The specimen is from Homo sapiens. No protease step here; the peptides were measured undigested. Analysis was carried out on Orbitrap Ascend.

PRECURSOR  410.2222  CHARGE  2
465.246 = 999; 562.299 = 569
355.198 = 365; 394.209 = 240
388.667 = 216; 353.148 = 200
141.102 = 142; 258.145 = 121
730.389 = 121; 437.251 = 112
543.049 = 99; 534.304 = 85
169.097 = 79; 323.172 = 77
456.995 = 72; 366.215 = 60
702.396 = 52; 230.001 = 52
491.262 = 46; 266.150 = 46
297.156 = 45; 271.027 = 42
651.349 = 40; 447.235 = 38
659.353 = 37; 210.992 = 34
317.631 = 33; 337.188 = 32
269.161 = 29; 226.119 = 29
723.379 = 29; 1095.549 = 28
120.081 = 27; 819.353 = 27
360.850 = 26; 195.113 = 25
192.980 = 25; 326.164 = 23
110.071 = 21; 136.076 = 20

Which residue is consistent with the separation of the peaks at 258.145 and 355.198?
Peak-to-peak difference 97.053; matches proline (P), residue mass 97.053.

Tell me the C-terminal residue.
Alanine, A.

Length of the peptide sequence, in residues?
Its length is 10 residues.

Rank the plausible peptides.
APPGAAPPAA - near certain

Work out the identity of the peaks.
y3+ +PAA = 258.145 | y4+ +P = 355.198 | y8+ = 651.349 | b2+ +AP = 169.097 | b3+ +P = 266.150 | b4+ +G = 323.172 | b5+ +A = 394.209 | b6+ +A = 465.246 | b7+ +P = 562.299 | b8+ +P = 659.353 | b9+ +A = 730.389 | y4-H2O+ = 337.188 | b6-H2O+ = 447.235 | a2+ = 141.102 | a5+ = 366.215 | a6+ = 437.251 | a7+ = 534.304 | a9+ = 702.396 | internal PP = 195.113 | internal PGA = 226.119 | internal PGAA = 297.156 | internal PPGAAP = 491.262

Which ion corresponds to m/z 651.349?
The signal at m/z 651.349 corresponds to y8+, namely the last 8 residues (PGAAPPAA), charge 1+.

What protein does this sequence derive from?
Immediate early response gene 5-like protein (IER5L, Q5T953), residues 210 to 219.